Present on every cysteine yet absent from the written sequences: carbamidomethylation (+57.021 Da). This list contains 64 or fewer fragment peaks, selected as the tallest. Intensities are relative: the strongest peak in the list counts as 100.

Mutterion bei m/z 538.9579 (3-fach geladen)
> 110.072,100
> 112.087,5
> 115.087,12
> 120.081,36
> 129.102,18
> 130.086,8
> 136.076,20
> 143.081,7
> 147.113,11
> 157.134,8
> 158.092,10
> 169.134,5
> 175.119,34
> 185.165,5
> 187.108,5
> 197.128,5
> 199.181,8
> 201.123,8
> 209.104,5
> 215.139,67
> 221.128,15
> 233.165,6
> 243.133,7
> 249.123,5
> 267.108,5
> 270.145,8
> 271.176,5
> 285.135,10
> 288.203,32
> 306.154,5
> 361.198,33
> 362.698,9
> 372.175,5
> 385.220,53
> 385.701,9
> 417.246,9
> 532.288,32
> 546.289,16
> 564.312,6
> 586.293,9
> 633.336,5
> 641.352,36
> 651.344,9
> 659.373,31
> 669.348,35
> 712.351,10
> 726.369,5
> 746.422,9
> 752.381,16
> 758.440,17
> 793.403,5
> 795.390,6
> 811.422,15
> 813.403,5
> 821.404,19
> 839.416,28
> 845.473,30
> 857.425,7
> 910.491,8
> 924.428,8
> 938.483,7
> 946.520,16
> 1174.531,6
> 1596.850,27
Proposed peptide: RLDFHTSVLEELR
Posterior probability: 99%
Chemical formula: C71H115N21O22 | Calculated mass: 1613.8526 Da | Precursor error: -0.4 ppm | Matched intensity: 65% | Bond coverage: 10 of 12 | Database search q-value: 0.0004 | Observed mass: 1613.852 Da
Fragment ions: immonium H at 110.072 | immonium R-NH3 at 112.087 | immonium F at 120.081 | y1-NH3 at 158.092 | y1 at 175.119 | internal-SV at 187.108 | internal-LE-CO at 215.139 | internal-LE at 243.133 | y2-NH3 at 271.176 | internal-FH at 285.135 | y2 at 288.203 | internal-LEE at 372.175 | b3 at 385.220 | b6^2 at 385.701 | y3 at 417.246 | b4 at 532.288 | y4 at 546.289 | a5 at 641.352 | y5 at 659.373 | b5 at 669.348 | b6-H2O at 752.381 | y6 at 758.440 | b7-H2O at 839.416 | y7 at 845.473 | b7 at 857.425 | b8-H2O at 938.483 | y8 at 946.520

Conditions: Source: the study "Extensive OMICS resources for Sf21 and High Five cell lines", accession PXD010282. Species listed for the study: Spodoptera frugiperda and Trichoplusia ni. Recorded for this sample: strain: Sf21; material: cells; extract: tryptic peptides, high pH reversed-phase prefractionated; method: MaxQuant Andromeda peak list, HCD FTMS. Proteins were cut into peptides with trypsin. Fragment peaks have been charge-reduced to 1+ wherever their charge could be determined.